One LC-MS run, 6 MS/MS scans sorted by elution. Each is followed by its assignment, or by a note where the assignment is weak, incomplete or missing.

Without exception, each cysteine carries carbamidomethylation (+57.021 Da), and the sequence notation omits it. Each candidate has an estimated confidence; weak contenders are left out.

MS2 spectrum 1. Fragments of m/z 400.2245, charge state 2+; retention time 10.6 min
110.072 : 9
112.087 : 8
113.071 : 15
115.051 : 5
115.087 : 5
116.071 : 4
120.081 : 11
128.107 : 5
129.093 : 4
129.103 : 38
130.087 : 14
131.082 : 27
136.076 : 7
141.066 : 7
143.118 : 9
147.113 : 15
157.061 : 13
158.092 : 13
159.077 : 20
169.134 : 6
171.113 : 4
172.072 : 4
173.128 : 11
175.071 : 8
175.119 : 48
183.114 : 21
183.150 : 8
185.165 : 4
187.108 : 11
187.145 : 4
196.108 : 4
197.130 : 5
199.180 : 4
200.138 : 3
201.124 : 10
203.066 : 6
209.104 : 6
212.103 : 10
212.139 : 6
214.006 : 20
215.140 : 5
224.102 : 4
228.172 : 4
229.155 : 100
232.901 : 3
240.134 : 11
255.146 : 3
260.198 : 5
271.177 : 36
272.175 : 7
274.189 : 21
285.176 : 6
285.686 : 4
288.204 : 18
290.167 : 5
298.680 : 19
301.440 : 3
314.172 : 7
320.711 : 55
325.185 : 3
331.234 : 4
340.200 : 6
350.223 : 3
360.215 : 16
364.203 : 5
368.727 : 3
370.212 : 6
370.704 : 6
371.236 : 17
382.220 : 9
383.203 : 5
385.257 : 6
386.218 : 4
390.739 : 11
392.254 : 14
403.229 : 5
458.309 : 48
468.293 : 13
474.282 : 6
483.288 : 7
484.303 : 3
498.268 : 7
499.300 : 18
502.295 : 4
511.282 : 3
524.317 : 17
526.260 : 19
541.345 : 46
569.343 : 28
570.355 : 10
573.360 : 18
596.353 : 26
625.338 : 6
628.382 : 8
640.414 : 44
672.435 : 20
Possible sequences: no peptide assigned

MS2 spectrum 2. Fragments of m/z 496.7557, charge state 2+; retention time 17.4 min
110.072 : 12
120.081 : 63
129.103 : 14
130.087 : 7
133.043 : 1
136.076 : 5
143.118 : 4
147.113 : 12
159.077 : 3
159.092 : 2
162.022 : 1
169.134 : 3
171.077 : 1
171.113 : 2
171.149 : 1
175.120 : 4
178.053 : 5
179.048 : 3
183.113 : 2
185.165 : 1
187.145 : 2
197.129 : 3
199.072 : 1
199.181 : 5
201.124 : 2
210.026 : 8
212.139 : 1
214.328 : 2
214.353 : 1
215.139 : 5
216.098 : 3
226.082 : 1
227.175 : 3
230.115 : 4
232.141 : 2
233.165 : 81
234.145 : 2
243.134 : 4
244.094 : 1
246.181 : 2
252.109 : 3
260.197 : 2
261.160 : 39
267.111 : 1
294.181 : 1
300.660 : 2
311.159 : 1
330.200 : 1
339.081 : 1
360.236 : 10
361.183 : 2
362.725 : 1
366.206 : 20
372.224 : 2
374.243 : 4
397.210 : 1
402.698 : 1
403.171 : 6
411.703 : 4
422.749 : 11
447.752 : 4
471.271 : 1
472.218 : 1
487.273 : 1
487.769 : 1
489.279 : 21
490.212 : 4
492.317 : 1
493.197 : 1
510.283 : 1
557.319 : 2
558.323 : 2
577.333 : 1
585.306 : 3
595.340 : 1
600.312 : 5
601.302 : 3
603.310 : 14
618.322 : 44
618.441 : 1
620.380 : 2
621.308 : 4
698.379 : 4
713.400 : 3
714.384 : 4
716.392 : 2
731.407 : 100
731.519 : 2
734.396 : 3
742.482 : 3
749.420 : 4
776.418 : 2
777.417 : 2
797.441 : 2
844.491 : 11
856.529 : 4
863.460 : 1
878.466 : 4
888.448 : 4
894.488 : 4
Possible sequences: {"NEEQFVVK": 0.80}
Annotated peaks:
- 120.081: immonium F
- 129.103: y1-H2O
- 130.087: y1-NH3
- 147.113: y1
- 216.098: a2
- 226.082: b2-H2O
- 244.094: b2
- 246.181: y2
- 366.206: y6-H2O++
- 492.317: y4
- 620.380: y5
- 731.407: y6-H2O
- 749.420: y6
- 878.466: y7

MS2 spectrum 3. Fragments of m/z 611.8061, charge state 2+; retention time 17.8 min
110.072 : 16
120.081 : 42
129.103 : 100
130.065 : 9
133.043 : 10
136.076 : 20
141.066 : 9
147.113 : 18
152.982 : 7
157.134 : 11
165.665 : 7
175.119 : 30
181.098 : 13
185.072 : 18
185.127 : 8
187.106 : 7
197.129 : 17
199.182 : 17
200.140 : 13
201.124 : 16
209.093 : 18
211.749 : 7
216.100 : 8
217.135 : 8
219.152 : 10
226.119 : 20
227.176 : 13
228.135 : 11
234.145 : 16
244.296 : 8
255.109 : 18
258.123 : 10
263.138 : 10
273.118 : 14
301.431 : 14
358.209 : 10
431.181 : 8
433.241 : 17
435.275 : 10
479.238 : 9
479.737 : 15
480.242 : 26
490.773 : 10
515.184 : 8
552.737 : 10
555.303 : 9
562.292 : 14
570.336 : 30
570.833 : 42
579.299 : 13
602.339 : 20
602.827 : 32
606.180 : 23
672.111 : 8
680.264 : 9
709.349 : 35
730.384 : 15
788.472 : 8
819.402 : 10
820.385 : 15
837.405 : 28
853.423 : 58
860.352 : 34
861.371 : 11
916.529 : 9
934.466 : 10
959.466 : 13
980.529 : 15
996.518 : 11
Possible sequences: {"GTNLQFEAQSK": 0.98}
Calculated mass: 1221.5990 Da | Mass error: -1.1 ppm | Intensity explained: 29%
Annotated peaks:
- 120.081: immonium F
- 129.103: y1-H2O
- 141.066: b2-H2O
- 147.113: y1
- 234.145: y2
- 255.109: b3-H2O
- 273.118: b3
- 433.241: y4
- 562.292: y5
- 709.349: y6
- 819.402: y7-H2O
- 820.385: y7-NH3
- 837.405: y7

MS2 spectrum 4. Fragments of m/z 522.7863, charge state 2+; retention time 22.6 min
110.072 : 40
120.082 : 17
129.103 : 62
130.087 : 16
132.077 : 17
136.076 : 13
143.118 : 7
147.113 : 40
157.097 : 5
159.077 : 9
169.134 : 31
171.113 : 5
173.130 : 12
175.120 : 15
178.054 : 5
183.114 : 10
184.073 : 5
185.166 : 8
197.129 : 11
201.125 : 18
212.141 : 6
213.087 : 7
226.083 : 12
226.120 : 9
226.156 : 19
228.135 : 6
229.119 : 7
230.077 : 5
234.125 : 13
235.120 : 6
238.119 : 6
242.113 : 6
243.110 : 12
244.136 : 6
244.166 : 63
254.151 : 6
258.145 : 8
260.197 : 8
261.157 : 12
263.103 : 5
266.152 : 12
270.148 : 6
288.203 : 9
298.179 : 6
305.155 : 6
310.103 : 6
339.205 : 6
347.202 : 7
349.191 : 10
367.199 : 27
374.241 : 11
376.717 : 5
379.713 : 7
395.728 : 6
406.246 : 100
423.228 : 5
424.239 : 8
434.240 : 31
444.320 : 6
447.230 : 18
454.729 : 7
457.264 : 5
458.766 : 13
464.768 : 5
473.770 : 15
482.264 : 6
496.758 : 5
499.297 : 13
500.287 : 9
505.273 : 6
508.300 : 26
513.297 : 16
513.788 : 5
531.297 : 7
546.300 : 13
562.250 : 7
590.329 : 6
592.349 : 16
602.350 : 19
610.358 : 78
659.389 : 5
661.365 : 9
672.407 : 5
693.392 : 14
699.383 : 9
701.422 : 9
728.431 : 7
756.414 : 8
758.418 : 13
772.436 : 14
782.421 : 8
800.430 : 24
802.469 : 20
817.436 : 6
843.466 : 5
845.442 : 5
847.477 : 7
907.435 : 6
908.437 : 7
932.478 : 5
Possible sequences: {"NQTVDILNK": 0.95}
Calculated mass: 1043.5611 Da | Mass error: -2.9 ppm | Intensity explained: 21%
Annotated peaks:
- 129.103: y1-H2O
- 130.087: y1-NH3
- 147.113: y1
- 226.083: b2-NH3
- 243.110: b2
- 244.166: y4++
- 261.157: y2
- 374.241: y3
- 513.788: parent-H2O++
- 602.350: y5
- 701.422: y6
- 802.469: y7

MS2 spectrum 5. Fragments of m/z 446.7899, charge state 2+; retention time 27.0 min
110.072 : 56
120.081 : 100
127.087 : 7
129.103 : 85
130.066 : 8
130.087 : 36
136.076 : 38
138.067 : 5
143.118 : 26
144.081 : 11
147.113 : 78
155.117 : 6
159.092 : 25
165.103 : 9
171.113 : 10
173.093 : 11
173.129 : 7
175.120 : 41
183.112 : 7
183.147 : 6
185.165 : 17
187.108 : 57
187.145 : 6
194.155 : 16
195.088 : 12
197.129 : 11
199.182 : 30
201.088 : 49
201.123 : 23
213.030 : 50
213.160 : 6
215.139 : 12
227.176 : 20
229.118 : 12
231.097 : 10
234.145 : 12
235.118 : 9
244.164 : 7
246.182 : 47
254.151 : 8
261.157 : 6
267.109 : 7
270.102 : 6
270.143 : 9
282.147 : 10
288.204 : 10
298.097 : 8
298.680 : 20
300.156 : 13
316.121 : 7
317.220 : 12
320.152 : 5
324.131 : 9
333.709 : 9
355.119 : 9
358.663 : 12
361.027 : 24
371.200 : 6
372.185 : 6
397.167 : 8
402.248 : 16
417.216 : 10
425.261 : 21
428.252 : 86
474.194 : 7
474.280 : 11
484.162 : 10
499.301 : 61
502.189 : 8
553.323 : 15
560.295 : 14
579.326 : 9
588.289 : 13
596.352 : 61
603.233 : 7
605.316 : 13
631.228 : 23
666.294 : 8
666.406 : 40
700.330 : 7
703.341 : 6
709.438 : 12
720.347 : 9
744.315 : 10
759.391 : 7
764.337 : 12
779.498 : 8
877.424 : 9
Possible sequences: {"ILLQLHR": 0.70}
Annotated peaks:
- 110.072: immonium H
- 175.120: y1
- 199.182: a2
- 227.176: b2
- 333.709: y5++
- 425.261: y3
- 553.323: y4
- 666.406: y5
- 779.498: y6
Probably co-isolated: FCGHELPPNLR, charge 3, m/z 447.22; its peaks: y2 288.204, y3 402.248, y4 499.301, b4 502.189, y5 596.352, b5 631.228, y6 709.438, b6 744.315

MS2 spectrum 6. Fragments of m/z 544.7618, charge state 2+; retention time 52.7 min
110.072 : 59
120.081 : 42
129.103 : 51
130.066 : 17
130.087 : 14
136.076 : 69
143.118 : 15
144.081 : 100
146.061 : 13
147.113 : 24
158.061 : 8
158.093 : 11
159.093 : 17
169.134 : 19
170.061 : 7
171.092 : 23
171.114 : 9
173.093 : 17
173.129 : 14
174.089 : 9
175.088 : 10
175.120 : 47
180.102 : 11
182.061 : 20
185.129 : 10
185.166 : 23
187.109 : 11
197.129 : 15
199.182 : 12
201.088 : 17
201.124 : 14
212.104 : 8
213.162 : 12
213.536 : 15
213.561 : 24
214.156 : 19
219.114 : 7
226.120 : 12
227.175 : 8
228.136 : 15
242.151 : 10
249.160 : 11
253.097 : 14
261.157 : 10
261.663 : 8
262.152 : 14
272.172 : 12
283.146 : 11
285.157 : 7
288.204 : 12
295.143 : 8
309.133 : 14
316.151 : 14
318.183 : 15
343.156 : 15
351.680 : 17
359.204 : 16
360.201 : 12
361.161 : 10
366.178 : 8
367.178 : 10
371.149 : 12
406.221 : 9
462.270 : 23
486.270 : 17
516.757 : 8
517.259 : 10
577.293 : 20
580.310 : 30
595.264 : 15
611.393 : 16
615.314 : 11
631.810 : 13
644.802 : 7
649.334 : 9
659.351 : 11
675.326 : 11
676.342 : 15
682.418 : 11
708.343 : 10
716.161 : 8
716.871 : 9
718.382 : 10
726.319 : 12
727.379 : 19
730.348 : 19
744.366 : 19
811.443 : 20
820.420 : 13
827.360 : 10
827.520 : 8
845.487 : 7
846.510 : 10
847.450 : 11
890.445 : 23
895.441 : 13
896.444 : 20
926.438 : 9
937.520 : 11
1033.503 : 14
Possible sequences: {"KDHMDSISR": 0.80}
Annotated peaks:
- 110.072: immonium H
- 158.093: y1-NH3
- 175.120: y1
- 226.120: b2-H2O
- 262.152: y2
- 462.270: y4
- 577.293: y5
- 708.343: y6
- 827.360: b7

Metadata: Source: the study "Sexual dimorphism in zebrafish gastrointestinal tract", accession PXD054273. Source organism: Danio rerio. Sample details: material: gastrointestinal tract. Digestion enzyme: trypsin. Acquisition: HCD on Q Exactive HF.